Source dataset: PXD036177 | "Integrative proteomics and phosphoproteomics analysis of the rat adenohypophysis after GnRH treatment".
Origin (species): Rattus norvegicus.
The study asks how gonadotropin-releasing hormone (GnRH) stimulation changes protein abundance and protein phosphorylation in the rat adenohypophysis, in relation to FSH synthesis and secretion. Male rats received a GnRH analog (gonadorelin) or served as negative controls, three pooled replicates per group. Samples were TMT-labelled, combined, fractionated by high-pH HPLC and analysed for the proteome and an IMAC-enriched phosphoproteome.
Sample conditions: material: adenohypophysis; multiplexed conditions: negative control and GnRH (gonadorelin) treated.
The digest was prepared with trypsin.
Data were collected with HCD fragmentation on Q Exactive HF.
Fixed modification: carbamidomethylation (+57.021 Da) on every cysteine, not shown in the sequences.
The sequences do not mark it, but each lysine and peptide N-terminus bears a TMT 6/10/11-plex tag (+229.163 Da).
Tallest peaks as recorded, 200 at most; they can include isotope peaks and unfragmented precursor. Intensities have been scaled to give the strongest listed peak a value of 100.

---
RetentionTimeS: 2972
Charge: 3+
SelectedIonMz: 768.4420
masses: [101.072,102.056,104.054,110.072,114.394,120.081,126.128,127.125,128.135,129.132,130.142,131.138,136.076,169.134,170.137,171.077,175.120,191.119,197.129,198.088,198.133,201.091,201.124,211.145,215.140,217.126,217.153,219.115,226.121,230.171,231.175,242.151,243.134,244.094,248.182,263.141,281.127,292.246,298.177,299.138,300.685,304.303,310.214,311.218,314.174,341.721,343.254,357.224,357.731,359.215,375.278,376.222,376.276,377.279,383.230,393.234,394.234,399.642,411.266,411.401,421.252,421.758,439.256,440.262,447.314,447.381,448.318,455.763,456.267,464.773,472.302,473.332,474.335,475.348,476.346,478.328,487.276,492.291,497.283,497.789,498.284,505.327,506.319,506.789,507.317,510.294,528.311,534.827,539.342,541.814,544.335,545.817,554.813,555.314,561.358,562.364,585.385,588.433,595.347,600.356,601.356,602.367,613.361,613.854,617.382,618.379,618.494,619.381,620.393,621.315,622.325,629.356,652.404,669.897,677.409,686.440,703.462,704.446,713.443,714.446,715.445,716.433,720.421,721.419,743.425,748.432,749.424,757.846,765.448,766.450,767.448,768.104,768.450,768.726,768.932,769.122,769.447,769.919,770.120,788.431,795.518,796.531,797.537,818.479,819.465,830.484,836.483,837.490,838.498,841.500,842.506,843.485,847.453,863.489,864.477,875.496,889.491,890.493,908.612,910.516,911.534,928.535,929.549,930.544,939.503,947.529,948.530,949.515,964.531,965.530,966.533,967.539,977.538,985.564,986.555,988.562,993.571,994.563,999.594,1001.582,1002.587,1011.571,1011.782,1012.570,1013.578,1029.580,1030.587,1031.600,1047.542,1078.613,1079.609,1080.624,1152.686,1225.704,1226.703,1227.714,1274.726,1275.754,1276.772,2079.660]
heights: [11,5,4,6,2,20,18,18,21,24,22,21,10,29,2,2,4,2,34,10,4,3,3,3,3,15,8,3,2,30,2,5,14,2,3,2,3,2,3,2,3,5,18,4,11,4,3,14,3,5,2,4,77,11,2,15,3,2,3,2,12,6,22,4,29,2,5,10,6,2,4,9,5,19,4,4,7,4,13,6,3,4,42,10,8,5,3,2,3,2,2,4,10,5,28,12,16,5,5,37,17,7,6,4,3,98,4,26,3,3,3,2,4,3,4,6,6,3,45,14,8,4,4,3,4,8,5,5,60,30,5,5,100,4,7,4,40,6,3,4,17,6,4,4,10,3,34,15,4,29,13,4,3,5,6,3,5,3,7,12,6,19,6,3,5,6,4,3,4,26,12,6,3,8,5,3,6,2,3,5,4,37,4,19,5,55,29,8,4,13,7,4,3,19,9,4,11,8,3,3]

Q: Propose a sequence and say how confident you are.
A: EQLLQSTPVLEAFGNAK
Posterior probability: 0.99
Also possible: none

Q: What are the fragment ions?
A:
  376.276 y1+
  447.314 y2+
  561.358 y3+
  618.379 y4+
  765.448 y5+
  383.230 y5++
  836.483 y6+
  965.530 y7+
  1078.613 y8+
  1274.726 y10+
  359.215 b1+
  487.276 b2+
  600.356 b3+
  713.443 b4+
  841.500 b5+
  928.535 b6+
  1029.580 b7+
  1225.704 b9+
  544.335 y3-NH3+
  819.465 y6-NH3+
  947.529 y7-H2O+
  629.356 y10-NH3++
  843.485 y14-H2O++
  964.531 y16-NH3++
  910.516 b6-H2O+
  1011.571 b7-H2O+
  1001.582 a7+
  169.134 int PV-CO
  191.119 int AF-CO
  197.129 int PV
  215.140 int LE-CO
  219.115 int AF
  242.151 int QL
  243.134 int LE
  298.177 int TPV
  310.214 int PVL
  314.174 int LEA
  439.256 int PVLE
  510.294 int PVLEA
  101.072 imm(Q)
  102.056 imm(E)
  120.081 imm(F)
  230.171 tag ion
  126.128 tag reporter
  127.125 tag reporter
  128.135 tag reporter
  129.132 tag reporter
  130.142 tag reporter
  131.138 tag reporter
  170.137 int PV-CO iso1
  198.133 int PV iso1
  231.175 tag ion iso1
  311.218 int PVL iso1
  377.279 y1+ iso1
  440.262 int PVLE iso1
  448.318 y2+ iso1
  562.364 y3+ iso1
  601.356 b3+ iso1
  619.381 y4+ iso1
  714.446 b4+ iso1
  715.445 b4+ iso2
  766.450 y5+ iso1
  767.448 y5+ iso2
  837.490 y6+ iso1
  838.498 y6+ iso2
  842.506 b5+ iso1
  948.530 y7-H2O+ iso1
  966.533 y7+ iso1
  967.539 y7+ iso2
  1002.587 a7+ iso1
  1012.570 b7-H2O+ iso1
  1013.578 b7-H2O+ iso2
  1030.587 b7+ iso1
  1079.609 y8+ iso1
  1226.703 b9+ iso1
  1227.714 b9+ iso2
Probable co-eluting peptide: EILPLIEDSSNCDIVK, 3+, precursor 768.43. Ions: b2+ 472.302, y2+ 475.348, b3+ 585.385, y3+ 588.433, y4+ 703.462, b5+ 795.518, y5+ 863.489, y6+ 977.538